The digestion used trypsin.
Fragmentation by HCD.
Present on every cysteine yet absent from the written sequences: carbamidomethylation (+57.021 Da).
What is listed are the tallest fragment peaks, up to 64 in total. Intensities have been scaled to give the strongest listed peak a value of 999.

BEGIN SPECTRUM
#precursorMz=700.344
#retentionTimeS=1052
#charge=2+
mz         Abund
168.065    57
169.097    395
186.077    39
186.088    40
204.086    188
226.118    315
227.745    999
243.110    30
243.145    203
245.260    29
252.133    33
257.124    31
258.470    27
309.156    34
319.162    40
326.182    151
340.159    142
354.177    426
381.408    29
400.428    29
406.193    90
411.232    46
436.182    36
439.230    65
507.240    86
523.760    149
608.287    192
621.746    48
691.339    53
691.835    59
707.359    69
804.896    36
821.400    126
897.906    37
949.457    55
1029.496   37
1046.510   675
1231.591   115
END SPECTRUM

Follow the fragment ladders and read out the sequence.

Neutral mass 1398.673 Da (precursor m/z 700.344, 2+).

Reading from the C-terminal end, the y series starts at water plus a proton (19.018):
y? 319.162: +300.144 = a stretch that the mass alone does not identify
y? 406.193: +87.031 = S
y? 507.240: +101.047 = T
y? 608.287: +101.047 = T
y? 707.359: +99.072 = V
y? 821.400: +114.041 = N
y? 949.457: +128.057 = Q
y? 1046.510: +97.053 = P
y? 1231.591: +185.081 = a gap, perhaps A + N, or G + Q
MH+ - last y ion: 168.09 = a gap, perhaps A + P

b series, read from the N-terminus, starting from a proton (1.007):
b2 169.097: +168.090 = a gap, perhaps A + P
b3 226.118: +57.021 = G
b4 354.177: +128.059 = Q

So far the sequence reads <168.090>GQPQNVTTS<300.144>, with masses in place of the unread parts.

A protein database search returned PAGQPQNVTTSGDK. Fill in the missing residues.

The gap of 168.090 is PA, calculated 168.090.
The gap of 300.144 is GDK, calculated 300.143.
Its calculated mass is 1398.674 Da, and the precursor gives 1398.673.

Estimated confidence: 99%
Interpreted peaks:
y3	319.162
y4	406.193
y5	507.240
y6	608.287
y7	707.359
y8	821.400
y9	949.457
y10	1046.510
y10^2	523.760
y12	1231.591
b2	169.097
b3	226.118
b4	354.177
a4	326.182
precursor-18^2	691.339
precursor-17^2	691.835
int GQ	186.088
int QN	243.110
int AGQ	257.124
int PQN	340.159
int PQNV	439.230